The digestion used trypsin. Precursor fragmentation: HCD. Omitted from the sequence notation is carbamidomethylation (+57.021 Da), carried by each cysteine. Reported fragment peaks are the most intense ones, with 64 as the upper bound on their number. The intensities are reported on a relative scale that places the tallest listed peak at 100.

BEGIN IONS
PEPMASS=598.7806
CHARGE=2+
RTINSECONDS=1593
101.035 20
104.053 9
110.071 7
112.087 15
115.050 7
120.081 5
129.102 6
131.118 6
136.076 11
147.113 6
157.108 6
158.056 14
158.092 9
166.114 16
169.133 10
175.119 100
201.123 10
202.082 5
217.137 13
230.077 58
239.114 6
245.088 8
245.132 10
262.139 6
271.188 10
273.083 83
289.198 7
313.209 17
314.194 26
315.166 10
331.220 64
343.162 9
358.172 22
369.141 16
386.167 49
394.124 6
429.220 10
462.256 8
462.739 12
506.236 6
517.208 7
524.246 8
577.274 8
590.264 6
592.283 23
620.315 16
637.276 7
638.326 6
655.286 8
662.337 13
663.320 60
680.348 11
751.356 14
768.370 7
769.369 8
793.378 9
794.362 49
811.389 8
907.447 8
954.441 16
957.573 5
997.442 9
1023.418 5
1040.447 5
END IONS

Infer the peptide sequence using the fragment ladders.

The precursor at m/z 598.7806, charge 2+, has a neutral mass of 1195.547 Da.

Reading the y ions from the C-terminus, with water plus a proton (19.018) as the start:
y1 175.119: +156.101 = R
y2 331.220: +156.101 = R
y(n) 680.348: +349.128 = perhaps W + Y (order unknown)
y(n) 811.389: +131.041 = M
Intact peptide (MH+) less the final y ion: 385.16 = a gap (residues unknown)

b ions read from the N-terminal end; the starting point is a proton (1.007):
b1 101.035: +100.028 = G with the terminal +43.01
b2 158.056: +57.021 = G
b3 273.083: +115.027 = D
b4 386.167: +113.084 = L/I
b5 517.208: +131.041 = M

So far the sequence reads (carb)-GGDLM<349.128>RR, with masses in place of the unread parts. Any L could be I.

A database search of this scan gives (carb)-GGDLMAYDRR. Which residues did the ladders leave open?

349.128: AYD, 349.127 by calculation
The whole peptide comes to 1195.540 Da, against 1195.547 measured.

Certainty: 0.99
Annotated peaks:
101.035 → b1
104.053 → imm M
112.087 → imm R-17
136.076 → imm Y
157.108 → y1-18
158.056 → b2
158.092 → y1-17
175.119 → y1
217.137 → int LM-28
245.088 → a3
245.132 → int LM
273.083 → b3
313.209 → y2-18
314.194 → y2-17
331.220 → y2
358.172 → a4
386.167 → b4
429.220 → y3-17
462.739 → y7^2
506.236 → int AYDR
517.208 → b5
590.264 → parent-17^2
592.283 → y4-17
662.337 → y5-18
663.320 → y5-17
680.348 → y5
793.378 → y6-18
794.362 → y6-17
811.389 → y6
907.447 → y7-17